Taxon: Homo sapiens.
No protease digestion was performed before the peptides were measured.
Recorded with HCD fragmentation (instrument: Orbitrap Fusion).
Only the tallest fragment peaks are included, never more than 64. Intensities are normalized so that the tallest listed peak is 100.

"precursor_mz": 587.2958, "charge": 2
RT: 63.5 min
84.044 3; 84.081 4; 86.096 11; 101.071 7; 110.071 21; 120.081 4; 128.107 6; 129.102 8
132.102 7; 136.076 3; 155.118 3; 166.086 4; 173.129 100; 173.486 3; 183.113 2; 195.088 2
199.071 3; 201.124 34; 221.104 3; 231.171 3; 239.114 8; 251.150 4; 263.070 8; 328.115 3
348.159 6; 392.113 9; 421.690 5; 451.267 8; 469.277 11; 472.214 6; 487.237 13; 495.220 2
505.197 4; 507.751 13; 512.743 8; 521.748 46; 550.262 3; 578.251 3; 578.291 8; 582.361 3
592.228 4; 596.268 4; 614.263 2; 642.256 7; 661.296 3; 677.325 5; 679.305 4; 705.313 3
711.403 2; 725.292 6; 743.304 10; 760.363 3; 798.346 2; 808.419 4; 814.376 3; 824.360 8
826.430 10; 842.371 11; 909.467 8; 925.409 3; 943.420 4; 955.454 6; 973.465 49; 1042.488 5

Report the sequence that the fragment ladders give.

Neutral mass 1172.577 Da (precursor m/z 587.2958, 2+).

The y ladder begins at 19.018 (water plus a proton) and is read from the C-terminus:
y1 132.102: +113.084 = L/I
y2 231.171: +99.069 = V
y4 469.277: +238.106 = a gap that could be H + T
y5 582.361: +113.084 = L/I
y6 711.403: +129.042 = E
y7 826.430: +115.027 = D
y8 973.465: +147.035 = M(+15.99)
Gap between the last y ion and the whole peptide (MH+): 200.12 = a gap that could be L/I + S, or T + V

b series, reading in from the N-terminus, initial value a proton (1.007):
b2 201.124: +200.117 = a gap that could be L/I + S, or T + V
b3 348.159: +147.035 = M(+15.99)
b5 592.228: +244.069 = a gap that could be D + E, or M(+15.99) + P
b6 705.313: +113.085 = L/I
b7 842.371: +137.058 = H
b8 943.420: +101.049 = T
b9 1042.488: +99.068 = V
MH+ - H2O - last b ion: 113.09 = L/I

Putting the steps together: [200.117]M(+15.99)DELHTVL. This is not a full sequence. L = Leu or Ile.

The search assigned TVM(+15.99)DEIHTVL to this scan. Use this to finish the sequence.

200.117 = TV (calculated 200.116)
Calculated mass 1172.575 Da; observed 1172.577 Da.

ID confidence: very high
Interpreted peaks: 173.129 -> a2; 973.465 -> y8; 521.748 -> b9 2+; 201.124 -> b2; 110.071 -> imm(H); 487.237 -> y8 2+; 842.371 -> b7; 86.096 -> imm(L/I); 469.277 -> y4; 826.430 -> y7; 392.113 -> int. M(+15.99)DE; 512.743 -> b9-H2O 2+; 578.291 -> precursor-H2O 2+; 239.114 -> int. HT; 263.070 -> int. M(+15.99)D; 451.267 -> y4-H2O; 909.467 -> y8-CH4SO; 824.360 -> b7-H2O; 132.102 -> y1; 348.159 -> b3; 955.454 -> y8-H2O; 472.214 -> b8 2+; 1042.488 -> b9; 421.690 -> b7 2+; 505.197 -> int. M(+15.99)DEI; 251.150 -> int. IH; 808.419 -> y7-H2O; 943.420 -> b8; 592.228 -> b5; 814.376 -> a7; 231.171 -> y2; 582.361 -> y5; 221.104 -> int. HT-H2O; 705.313 -> b6; 925.409 -> b8-H2O; 84.044 -> imm(E-H2O); 183.113 -> b2-H2O; 711.403 -> y6; 495.220 -> int. DEIH